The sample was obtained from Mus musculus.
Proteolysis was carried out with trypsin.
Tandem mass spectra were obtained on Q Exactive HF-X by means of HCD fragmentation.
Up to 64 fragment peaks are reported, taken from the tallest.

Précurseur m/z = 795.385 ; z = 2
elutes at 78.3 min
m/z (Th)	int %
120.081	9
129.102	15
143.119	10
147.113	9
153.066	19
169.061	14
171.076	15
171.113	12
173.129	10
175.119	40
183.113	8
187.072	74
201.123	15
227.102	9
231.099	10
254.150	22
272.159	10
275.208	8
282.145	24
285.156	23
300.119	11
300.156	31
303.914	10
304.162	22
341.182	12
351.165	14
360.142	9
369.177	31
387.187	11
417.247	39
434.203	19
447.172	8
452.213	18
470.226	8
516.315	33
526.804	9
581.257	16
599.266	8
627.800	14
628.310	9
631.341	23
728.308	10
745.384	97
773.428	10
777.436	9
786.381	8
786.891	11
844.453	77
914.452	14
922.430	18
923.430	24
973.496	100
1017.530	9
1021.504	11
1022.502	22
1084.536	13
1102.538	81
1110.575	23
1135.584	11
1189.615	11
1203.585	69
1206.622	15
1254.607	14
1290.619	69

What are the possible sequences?
EGLSTEEVNDVLER - 0.99

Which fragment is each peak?
internal GL-CO 143.119
b2-H2O 169.061
internal GL 171.113
internal LS-CO 173.129
y1 175.119
internal LS-H2O 183.113
b2 187.072
internal LS 201.123
internal TE 231.099
a3 272.159
b3-H2O 282.145
b3 300.156
y2 304.162
internal TEE 360.142
b4-H2O 369.177
b4 387.187
y3 417.247
internal STEE 447.172
b5-H2O 470.226
y4 516.315
b6-H2O 599.266
y5 631.341
b7-H2O 728.308
y6 745.384
p-H2O 2+ 786.381
y7 844.453
y8 973.496
y9-H2O 1084.536
y9 1102.538
y10 1203.585
y11 1290.619

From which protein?
Utrophin (Utrn, E9Q6R7), residues 762 to 775.

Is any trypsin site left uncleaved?
No, none.